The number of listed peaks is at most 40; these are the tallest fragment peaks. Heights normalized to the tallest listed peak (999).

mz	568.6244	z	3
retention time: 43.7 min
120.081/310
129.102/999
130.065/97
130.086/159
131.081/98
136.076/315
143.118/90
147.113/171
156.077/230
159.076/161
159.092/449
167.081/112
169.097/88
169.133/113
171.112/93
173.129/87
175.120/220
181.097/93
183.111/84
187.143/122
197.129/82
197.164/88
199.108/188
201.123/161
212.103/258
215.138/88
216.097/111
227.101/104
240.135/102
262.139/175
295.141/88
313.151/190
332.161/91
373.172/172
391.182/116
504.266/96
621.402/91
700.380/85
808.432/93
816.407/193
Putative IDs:
1. TGWKLNTSPNTIEDK - 99%
Molecular formula: C74H118N20O26
Calculated mass: 1702.8526 Da
Intensity explained: 47%
Measured neutral mass: 1702.851 Da
Ion assignments: y1-H2O+ = 129.102, imm. W = 159.092, y7+ = 816.407, int PNT = 313.151, y2+ = 262.139, y3-H2O+ = 373.172, y1+ = 147.113, b2+ = 159.076, y1-NH3+ = 130.086, y3+ = 391.182, a2+ = 131.081, y4+ = 504.266, int PNT-H2O = 295.141, b6+ = 700.380

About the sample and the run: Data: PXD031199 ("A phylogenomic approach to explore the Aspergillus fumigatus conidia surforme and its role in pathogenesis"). Recorded for this sample: material: conidial surface peptides (trypsin shaving); medium: potato dextrose agar. Digestion was done with trypsin. Instrument for these spectra: Q Exactive HF.